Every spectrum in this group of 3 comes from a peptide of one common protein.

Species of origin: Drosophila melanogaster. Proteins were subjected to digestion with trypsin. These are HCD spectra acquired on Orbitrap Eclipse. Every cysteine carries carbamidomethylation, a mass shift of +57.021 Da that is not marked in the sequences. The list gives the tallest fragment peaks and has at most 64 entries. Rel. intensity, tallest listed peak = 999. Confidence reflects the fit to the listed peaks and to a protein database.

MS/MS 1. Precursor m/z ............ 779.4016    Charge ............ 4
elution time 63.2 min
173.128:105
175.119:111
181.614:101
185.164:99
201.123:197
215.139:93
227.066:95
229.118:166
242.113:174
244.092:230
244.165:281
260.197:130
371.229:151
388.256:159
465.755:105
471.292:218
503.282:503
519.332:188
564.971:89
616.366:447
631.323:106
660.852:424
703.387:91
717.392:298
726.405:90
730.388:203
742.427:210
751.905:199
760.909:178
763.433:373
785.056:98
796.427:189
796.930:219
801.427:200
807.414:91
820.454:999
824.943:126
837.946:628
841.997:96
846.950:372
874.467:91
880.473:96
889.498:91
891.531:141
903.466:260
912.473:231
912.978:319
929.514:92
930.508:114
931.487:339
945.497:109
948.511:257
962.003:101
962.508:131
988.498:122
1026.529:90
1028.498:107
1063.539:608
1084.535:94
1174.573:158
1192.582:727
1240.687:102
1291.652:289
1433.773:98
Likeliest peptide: KTAAVCVAKLYDISATMVEDQGFLDQLK 99%
Explained peaks: 260.197 y2; 388.256 y3; 503.282 y4; 616.366 y5; 763.433 y6; 820.454 y7; 948.511 y8; 1063.539 y9; 1192.582 y10; 1291.652 y11; 471.292 b5; 631.323 b6; 730.388 b7; 801.427 b8; 929.514 b9; 660.852 b12^2; 1433.773 b13; 717.392 b13^2; 760.909 b14^2; 796.427 b15^2; 846.950 b16^2; 564.971 b16^3; 912.473 b17^2; 962.003 b18^2; 1026.529 b19^2; 371.229 y3-NH3; 930.508 y8-H2O; 931.487 y8-NH3; 465.755 y8-H2O^2; 1174.573 y10-H2O; 1084.535 y19-H2O^2; 751.905 b14-H2O^2; 837.946 b16-H2O^2; 903.466 b17-H2O^2; 173.128 int(IS-CO); 201.123 int(IS); 229.118 int(DI); 244.092 int(DQ); 796.930 b15^2 isotope; 912.978 b17^2 isotope; 962.508 b18^2 isotope

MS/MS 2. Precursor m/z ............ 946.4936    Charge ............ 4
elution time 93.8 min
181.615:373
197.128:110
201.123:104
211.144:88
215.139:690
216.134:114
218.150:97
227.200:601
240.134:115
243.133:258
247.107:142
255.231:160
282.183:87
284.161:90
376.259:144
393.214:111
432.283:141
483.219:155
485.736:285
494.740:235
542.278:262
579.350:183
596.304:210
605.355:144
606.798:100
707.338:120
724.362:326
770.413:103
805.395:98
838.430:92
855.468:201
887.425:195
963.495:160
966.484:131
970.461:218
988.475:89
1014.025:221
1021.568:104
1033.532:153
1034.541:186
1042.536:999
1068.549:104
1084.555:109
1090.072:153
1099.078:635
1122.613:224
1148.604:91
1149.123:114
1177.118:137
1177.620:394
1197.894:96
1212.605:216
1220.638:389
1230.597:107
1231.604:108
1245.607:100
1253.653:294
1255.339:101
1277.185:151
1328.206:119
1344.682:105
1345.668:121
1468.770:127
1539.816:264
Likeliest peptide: EIPAANELQYTLSGVIGTTDGIASKMTTNNIFTIAK 99%
Explained peaks: 218.150 y2; 432.283 y4; 579.350 y5; 1021.568 y9; 1122.613 y10; 1253.653 y11; 1468.770 y13; 1539.816 y14; 770.413 y14^2; 855.468 y16^2; 963.495 y18^2; 1014.025 y19^2; 1042.536 y20^2; 1099.078 y21^2; 1148.604 y22^2; 1177.118 y23^2; 1220.638 y24^2; 1277.185 y25^2; 243.133 b2; 596.304 b6; 838.430 b8; 966.484 b9; 1230.597 b11; 201.123 y2-NH3; 1033.532 y20-H2O^2; 1090.072 y21-H2O^2; 393.214 b4-H2O; 707.338 b7-H2O; 215.139 a2; 211.144 int(IP); 216.134 int(SK); 240.134 int(PAA); 282.183 int(IPA); 483.219 int(PAANE); 1231.604 b11 isotope

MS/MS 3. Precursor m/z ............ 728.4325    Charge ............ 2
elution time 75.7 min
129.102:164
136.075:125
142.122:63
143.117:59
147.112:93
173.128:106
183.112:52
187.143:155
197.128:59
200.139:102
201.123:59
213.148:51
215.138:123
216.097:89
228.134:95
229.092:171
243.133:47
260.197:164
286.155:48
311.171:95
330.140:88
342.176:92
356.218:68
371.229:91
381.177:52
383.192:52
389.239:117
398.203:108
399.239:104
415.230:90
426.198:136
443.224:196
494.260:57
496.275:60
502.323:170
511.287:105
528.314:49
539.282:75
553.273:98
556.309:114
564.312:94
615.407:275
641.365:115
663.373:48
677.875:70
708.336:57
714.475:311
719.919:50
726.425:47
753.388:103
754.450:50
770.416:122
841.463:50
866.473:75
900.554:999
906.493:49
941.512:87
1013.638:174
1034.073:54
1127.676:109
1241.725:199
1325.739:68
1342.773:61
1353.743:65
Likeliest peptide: LTNNIWVLLELK 99%
Explained peaks: 147.112 y1; 260.197 y2; 389.239 y3; 502.323 y4; 615.407 y5; 714.475 y6; 900.554 y7; 1013.638 y8; 1127.676 y9; 1241.725 y10; 1342.773 y11; 215.138 b2; 443.224 b4; 556.309 b5; 841.463 b7; 129.102 y1-H2O; 371.229 y3-H2O; 1325.739 y11-NH3; 663.373 y11-NH3^2; 197.128 b2-H2O; 311.171 b3-H2O; 426.198 b4-NH3; 539.282 b5-NH3; 187.143 a2; 415.230 a4; 528.314 a5; 719.919 parent-NH3^2; 200.139 int(NI-CO); 216.097 int(TN); 228.134 int(NI); 229.092 int(NN); 243.133 int(LE); 286.155 int(WV); 330.140 int(TNN); 342.176 int(NNI); 356.218 int(LLE); 399.239 int(IWV)

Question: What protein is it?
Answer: AP complex subunit beta (AP-1-2beta, Q24253).

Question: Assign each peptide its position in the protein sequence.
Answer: KTAAVCVAKLYDISATMVEDQGFLDQLK (139-166), EIPAANELQYTLSGVIGTTDGIASKMTTNNIFTIAK (826-861), LTNNIWVLLELK (876-887).

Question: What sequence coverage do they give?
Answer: covered=76; length=921 residues; coverage=8%